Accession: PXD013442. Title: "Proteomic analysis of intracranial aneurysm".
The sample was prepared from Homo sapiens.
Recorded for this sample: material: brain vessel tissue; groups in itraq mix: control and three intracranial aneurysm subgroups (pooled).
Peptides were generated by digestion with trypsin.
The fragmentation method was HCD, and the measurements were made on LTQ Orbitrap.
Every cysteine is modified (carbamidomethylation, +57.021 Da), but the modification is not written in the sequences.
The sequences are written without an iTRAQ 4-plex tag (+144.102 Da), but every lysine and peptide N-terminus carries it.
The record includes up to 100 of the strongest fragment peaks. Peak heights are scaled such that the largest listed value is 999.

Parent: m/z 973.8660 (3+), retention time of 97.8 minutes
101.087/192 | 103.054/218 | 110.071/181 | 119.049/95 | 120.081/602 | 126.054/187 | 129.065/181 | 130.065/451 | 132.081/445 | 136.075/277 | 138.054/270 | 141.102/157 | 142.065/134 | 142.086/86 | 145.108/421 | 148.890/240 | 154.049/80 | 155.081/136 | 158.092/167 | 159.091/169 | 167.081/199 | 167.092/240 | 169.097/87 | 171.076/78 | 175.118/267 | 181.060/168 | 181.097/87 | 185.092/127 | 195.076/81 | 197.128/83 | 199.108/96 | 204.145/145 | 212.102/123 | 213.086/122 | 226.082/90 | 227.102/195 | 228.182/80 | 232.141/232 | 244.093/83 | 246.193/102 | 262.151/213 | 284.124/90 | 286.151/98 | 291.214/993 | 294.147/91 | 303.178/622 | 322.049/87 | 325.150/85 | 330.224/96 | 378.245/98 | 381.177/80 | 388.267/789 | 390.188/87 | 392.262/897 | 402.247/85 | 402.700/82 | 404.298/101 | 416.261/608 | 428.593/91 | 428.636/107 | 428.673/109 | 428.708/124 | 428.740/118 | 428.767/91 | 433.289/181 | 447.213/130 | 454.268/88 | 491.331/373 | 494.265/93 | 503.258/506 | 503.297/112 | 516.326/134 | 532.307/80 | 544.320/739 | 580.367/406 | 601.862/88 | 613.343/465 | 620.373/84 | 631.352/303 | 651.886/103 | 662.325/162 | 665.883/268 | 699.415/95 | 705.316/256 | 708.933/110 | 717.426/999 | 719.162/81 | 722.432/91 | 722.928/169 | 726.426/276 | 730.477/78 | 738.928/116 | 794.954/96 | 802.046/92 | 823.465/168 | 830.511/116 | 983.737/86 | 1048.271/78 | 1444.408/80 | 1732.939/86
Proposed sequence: SALQSINEWAAQTTDGKLPEVTK
Est. probability: 0.99
Modified residues: only the fixed ones; Elemental formula: C120[13C]9H211N32[15N]3O41; Monoisotopic mass: 2918.5715 Da; Matched intensity: 46%; Cleavages seen: 13 of 22; Source protein: Serpin H1 (SERPINH1, P50454); Protein's organism: Homo sapiens
Peak labels:
y1: 291.214
y2: 392.262
y3: 491.331
y4: 620.373
y5: 717.426
y6: 830.511
y8(2+): 580.367
y11(2+): 738.928
b1: 232.141
b2: 303.178
b3: 416.261
b4: 544.320
b5: 631.352
y5-H2O: 699.415
b5-H2O: 613.343
b6-H2O: 726.426
a1: 204.145
a3: 388.267
a4: 516.326
internal-PE-CO: 199.108
internal-NE-H2O: 226.082
internal-PE: 227.102
internal-NE: 244.093
internal-GK: 330.224
W immonium: 159.091
tag ion: 145.108